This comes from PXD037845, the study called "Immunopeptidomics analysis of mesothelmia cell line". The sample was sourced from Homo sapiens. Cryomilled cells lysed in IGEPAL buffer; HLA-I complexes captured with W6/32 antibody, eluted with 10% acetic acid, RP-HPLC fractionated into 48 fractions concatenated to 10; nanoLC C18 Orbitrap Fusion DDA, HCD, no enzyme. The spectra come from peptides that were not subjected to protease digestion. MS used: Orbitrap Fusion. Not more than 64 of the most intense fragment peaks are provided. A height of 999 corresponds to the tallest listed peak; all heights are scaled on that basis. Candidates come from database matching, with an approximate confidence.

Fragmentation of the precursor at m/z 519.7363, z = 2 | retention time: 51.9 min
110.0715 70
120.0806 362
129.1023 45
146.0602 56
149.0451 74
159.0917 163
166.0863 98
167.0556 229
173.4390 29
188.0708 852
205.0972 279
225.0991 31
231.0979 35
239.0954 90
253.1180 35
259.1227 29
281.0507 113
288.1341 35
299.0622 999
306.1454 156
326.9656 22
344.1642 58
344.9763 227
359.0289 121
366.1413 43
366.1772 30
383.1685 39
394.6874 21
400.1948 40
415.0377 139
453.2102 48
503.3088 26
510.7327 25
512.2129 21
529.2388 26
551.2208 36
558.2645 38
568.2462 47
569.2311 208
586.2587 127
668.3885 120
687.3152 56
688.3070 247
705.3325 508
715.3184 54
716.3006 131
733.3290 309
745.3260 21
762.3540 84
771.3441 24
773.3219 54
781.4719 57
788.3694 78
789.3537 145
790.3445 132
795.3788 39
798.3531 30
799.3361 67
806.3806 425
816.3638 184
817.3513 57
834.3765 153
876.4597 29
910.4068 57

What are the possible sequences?
QDREGFTW
How sure: high, 99%

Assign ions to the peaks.
120.08 (F immonium); 159.09 (W immonium); 205.10 (y1); 288.13 (y2-H2O); 306.15 (y2); 383.17 (b3-NH3); 400.19 (b3); 453.21 (y3); 510.73 (precursor-H2O(2+)); 512.21 (b4-NH3); 529.24 (b4); 558.26 (a5); 568.25 (b5-H2O); 569.23 (b5-NH3); 586.26 (b5); 705.33 (a6); 715.32 (b6-H2O); 716.30 (b6-NH3); 733.33 (b6); 795.38 (y6); 806.38 (a7); 816.36 (b7-H2O); 817.35 (b7-NH3); 834.38 (b7); 910.41 (y7)